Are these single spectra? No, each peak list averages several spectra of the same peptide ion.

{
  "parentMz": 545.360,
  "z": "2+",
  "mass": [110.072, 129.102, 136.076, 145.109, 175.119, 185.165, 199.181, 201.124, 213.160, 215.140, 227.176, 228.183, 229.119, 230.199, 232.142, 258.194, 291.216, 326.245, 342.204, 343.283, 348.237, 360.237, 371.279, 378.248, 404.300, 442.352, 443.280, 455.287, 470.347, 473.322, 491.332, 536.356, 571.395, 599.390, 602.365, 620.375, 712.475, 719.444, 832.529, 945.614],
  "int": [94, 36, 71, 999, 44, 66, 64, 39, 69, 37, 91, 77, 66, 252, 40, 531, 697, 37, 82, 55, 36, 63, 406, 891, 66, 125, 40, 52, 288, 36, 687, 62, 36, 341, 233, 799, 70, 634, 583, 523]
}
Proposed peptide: (itraq4)-LLVELSK(itraq4) (confident)
Modifications: an iTRAQ 4-plex tag on the N-terminus and an iTRAQ 4-plex tag on K7
Theoretical neutral mass: 1088.7049 Da
Matched intensity: 87%
Backbone bonds with an ion: 6 of 6
Peak labels: 291.216 y1; 378.248 y2; 491.332 y3; 620.375 y4; 719.444 y5; 832.529 y6; 258.194 b1; 371.279 b2; 470.347 b3; 599.390 b4; 712.475 b5; 360.237 y2-H2O; 473.322 y3-H2O; 602.365 y4-H2O; 230.199 a1; 343.283 a2; 442.352 a3; 571.395 a4; 536.356 p-H2O^2+; 185.165 int LV-CO; 201.124 int LS; 213.160 int LV; 229.119 int VE; 342.204 int LVE; 455.287 int LVEL; 145.109 intact tag

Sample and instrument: organism=Plasmodium falciparum. Tandem mass spectra were obtained by HCD.